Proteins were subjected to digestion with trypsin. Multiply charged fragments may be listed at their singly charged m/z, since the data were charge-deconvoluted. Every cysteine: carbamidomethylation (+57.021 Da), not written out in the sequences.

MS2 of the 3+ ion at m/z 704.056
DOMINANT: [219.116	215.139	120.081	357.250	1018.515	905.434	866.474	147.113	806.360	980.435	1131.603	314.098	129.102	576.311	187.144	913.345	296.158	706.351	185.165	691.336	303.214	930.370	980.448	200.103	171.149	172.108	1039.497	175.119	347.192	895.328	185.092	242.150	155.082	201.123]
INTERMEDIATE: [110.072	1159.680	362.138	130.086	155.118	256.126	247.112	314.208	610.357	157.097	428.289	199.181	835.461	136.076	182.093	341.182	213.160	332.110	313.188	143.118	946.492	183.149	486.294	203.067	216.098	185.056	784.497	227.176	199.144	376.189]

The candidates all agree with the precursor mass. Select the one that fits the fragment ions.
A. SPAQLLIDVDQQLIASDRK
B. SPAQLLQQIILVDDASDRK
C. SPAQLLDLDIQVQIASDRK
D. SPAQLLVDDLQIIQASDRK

The answer is SPAQLLQQIILVDDASDRK, option B. Matching the b and y ions to the spectrum gives 6 for A, 12 for B, 6 for C and 6 for D.

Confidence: very high, 99%
Peak labels: {"y1": 147.113, "y2": 303.214, "y5": 576.311, "y6": 691.336, "y7": 806.360, "y8": 905.434, "y9": 1018.515, "y10": 1131.603, "b2": 185.092, "b3": 256.126, "b6": 610.357, "b8": 866.474, "y1-H2O": 129.102, "y1-NH3": 130.086, "a2": 157.097, "internal-AQL": 313.188}